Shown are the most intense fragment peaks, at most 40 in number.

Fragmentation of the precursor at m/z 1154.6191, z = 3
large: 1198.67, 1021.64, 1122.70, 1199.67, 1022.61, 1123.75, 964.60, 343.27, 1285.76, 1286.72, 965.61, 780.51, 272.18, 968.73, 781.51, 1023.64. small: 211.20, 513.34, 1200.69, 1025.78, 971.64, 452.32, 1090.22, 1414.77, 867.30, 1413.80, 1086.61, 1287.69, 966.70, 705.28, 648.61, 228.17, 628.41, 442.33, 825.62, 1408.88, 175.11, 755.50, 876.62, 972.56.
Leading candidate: ARPELTSSEGGLPLLQTQGLQYTGPSPGLAVAPR
Confidence in the match: secure
Runners-up: none
Mass error: +1.2 ppm | Bonds covered: 18 of 33 | From protein: Protein phosphatase Slingshot homolog 2 (Ssh2, Q5SW75) | Position in protein: 1361-1394 | Neutral mass: 3460.835 Da
Peak labels: y1 = 175.11 | b2-17 = 211.20 | b2 = 228.17 | y2 = 272.18 | y3 = 343.27 | y4 = 442.33 | y5 = 513.34 | b13^2 = 648.61 | b14^2 = 705.28 | b7 = 755.50 | y8 = 780.51 | b16^2 = 825.62 | b17-18^2 = 867.30 | y10 = 964.60 | y10 13C = 965.61 | b19^2 = 968.73 | y11 = 1021.64 | y11 13C = 1022.61 | y12 = 1122.70 | y12 13C = 1123.75 | b12 = 1198.67 | b12 13C = 1199.67 | y13 = 1285.76 | y13 13C = 1286.72 | b14 = 1408.88 | y14 = 1413.80

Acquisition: The analysed material came from Mus musculus. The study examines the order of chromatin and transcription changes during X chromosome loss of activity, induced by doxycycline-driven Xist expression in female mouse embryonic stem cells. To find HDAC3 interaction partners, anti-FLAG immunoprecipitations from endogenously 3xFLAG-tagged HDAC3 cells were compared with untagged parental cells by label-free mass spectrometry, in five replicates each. Recorded for this sample: strain: TX1072 female embryonic stem cell line or derived clone; material: embryonic stem cell nuclear extract; extract: anti-FLAG immunoprecipitation, on-bead digest. Digestion enzyme: trypsin. Precursors were fragmented using HCD; instrument: Orbitrap Fusion. Fragment m/z values are accurate only to about 0.5.